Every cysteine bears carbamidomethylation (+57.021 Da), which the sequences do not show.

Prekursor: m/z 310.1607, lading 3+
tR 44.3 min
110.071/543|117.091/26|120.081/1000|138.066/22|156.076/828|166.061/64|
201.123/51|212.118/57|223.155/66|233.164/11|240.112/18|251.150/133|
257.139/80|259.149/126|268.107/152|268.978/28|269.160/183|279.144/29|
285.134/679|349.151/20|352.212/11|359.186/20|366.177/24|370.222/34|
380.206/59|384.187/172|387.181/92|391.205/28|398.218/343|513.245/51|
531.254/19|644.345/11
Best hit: FHLFDIH
Confidence in the match: confident
Could also be: none close
Mods: none; Molecular formula: C46H61N11O10; Theoretical neutral mass: 927.4603 Da; Error: -0.0 ppm; Bonds covered: 6 of 6; Observed mass: 927.460 Da
Ions assigned:
110.071/543 (immonium H)|117.091/26 (n/a)|120.081/1000 (immonium F)|138.066/22 (y1-H2O)|156.076/828 (y1)|166.061/64 (n/a)|
201.123/51 (n/a)|212.118/57 (n/a)|223.155/66 (n/a)|233.164/11 (n/a)|240.112/18 (n/a)|251.150/133 (y2-H2O)|
257.139/80 (a2)|259.149/126 (n/a)|268.107/152 (n/a)|268.978/28 (n/a)|269.160/183 (y2)|279.144/29 (n/a)|
285.134/679 (b2)|349.151/20 (n/a)|352.212/11 (n/a)|359.186/20 (n/a)|366.177/24 (y3-H2O)|370.222/34 (a3)|
380.206/59 (b3-H2O)|384.187/172 (y3)|387.181/92 (n/a)|391.205/28 (y6^2+)|398.218/343 (b3)|513.245/51 (y4-H2O)|
531.254/19 (y4)|644.345/11 (y5)

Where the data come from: The biological material was derived from Homo sapiens. The spectra were recorded with HCD fragmentation.